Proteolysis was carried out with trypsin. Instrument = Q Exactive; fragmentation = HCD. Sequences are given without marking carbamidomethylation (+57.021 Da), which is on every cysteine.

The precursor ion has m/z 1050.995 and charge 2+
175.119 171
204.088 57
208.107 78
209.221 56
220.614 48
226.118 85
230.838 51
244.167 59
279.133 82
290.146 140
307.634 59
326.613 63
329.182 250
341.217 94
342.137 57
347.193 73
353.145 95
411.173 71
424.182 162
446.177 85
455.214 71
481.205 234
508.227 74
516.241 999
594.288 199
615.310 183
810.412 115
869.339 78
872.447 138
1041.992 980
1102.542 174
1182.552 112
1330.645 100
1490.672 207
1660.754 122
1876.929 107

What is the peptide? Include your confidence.
* QPSGAGLCDITEGTVVPEDR	confident, 99%

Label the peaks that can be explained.
m/z 175.12: y1 +R
m/z 290.15: y2 +D
m/z 516.24: y4 +PE
m/z 615.31: y5 +V
m/z 872.45: y8 +GTV
m/z 1102.54: y10 +TE
m/z 1330.65: y12 +DI
m/z 1490.67: y13 +C
m/z 226.12: b2 +QP
m/z 208.11: b2-H2O
m/z 353.15: b4-NH3
m/z 424.18: b5-NH3
m/z 481.21: b6-NH3
m/z 594.29: b7-NH3
m/z 869.34: b9-NH3
m/z 1041.99: p-H2O++

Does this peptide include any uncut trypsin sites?
It has none.

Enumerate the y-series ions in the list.
y1, y2, y4, y5, y8, y10, y12 and y13.

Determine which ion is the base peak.
The peak at m/z 516.241 is assigned to y4, which represents the last 4 residues (PEDR), charge 1+.